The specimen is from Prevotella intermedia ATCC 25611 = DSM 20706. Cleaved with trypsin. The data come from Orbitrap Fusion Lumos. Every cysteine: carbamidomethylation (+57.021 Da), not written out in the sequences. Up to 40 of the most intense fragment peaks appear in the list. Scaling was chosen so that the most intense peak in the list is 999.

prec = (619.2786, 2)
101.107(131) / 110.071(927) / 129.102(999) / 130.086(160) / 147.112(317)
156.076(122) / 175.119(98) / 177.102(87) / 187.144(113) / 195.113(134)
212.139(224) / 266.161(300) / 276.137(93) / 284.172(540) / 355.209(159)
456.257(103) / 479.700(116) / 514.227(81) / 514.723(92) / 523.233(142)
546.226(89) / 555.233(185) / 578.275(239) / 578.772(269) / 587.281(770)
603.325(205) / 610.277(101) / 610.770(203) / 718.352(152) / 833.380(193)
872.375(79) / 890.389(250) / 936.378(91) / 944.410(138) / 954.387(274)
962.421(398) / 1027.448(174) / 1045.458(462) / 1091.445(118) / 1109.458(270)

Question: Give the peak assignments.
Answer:
- 101.107: a1
- 110.071: immonium H
- 129.102: y1-H2O
- 130.086: y1-NH3
- 147.112: y1
- 212.139: b2-CH4SO
- 266.161: y2-H2O
- 276.137: b2
- 284.172: y2
- 355.209: y3
- 456.257: y4
- 523.233: y9-CH4SO²⁺
- 546.226: b9²⁺
- 555.233: y9²⁺
- 587.281: p-CH4SO²⁺
- 603.325: y5
- 610.277: p-H2O²⁺
- 610.770: p-NH3²⁺
- 718.352: y6
- 833.380: y7
- 890.389: b8-CH4SO
- 936.378: b8-H2O
- 944.410: y8-H2O
- 954.387: b8
- 962.421: y8
- 1027.448: b9-CH4SO
- 1045.458: y9-CH4SO
- 1091.445: b9
- 1109.458: y9

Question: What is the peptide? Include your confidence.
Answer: KM[Oxidation]EDDFTAHK (prob. 99%)

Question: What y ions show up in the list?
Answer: y1, y2, y3, y4, y5, y6, y7, y8 and y9.